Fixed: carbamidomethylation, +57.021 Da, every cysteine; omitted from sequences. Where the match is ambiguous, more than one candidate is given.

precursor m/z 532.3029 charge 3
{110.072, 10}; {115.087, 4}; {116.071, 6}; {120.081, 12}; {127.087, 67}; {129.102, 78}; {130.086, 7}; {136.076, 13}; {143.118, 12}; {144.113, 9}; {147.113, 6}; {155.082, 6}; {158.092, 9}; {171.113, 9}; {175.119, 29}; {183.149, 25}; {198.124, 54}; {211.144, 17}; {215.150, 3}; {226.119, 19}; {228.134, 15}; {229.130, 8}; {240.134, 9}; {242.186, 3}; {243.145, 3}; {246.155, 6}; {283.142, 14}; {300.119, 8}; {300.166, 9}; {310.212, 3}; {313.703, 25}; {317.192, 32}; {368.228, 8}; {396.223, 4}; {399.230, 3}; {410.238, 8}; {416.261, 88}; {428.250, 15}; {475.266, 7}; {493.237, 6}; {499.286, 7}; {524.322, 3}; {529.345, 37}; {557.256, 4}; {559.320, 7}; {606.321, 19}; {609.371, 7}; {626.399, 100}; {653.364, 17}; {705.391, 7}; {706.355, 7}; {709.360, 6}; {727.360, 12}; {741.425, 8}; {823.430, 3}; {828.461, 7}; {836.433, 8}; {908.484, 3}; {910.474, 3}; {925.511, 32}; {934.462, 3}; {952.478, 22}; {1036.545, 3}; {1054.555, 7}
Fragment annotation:
175.119 y1 +R
246.155 y2 +A
317.192 y3 +A
416.261 y4 +V
529.345 y5 +L
626.399 y6 +P
313.703 y6²⁺
741.425 y7 +D
828.461 y8 +S
925.511 y9 +P
1054.555 y10 +E
475.266 y14³⁺
243.145 b2 +(+43.01)-KA
300.166 b3 +G
158.092 y1-NH3
229.130 y2-NH3
399.230 y4-NH3
609.371 y6-NH3
908.484 y9-NH3
1036.545 y10-H2O
226.119 b2-NH3
283.142 b3-NH3
396.223 b4-NH3
198.124 b4-H2O²⁺
524.322 b5-NH3
653.364 b6-NH3
952.478 b9-NH3
144.113 a1
215.150 a2
143.118 int. GL-CO
171.113 int. GL
183.149 int. PL-CO
211.144 int. PL
242.186 int. LK
300.119 int. PSD
310.212 int. PLV
428.250 int. GLKE
Ranked matches:
  (+43.01)-KAGLKEPSDPLVAAR - 75%
  KAGLK(+43.01)EPSDPLVAAR - 10%
Precursor neutral mass: 1593.887 Da

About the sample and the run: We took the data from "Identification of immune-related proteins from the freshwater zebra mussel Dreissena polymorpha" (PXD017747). The sample derives from Dreissena polymorpha. Proteins were proteolysed with trypsin. Measurements were performed with Q Exactive HF as the instrument.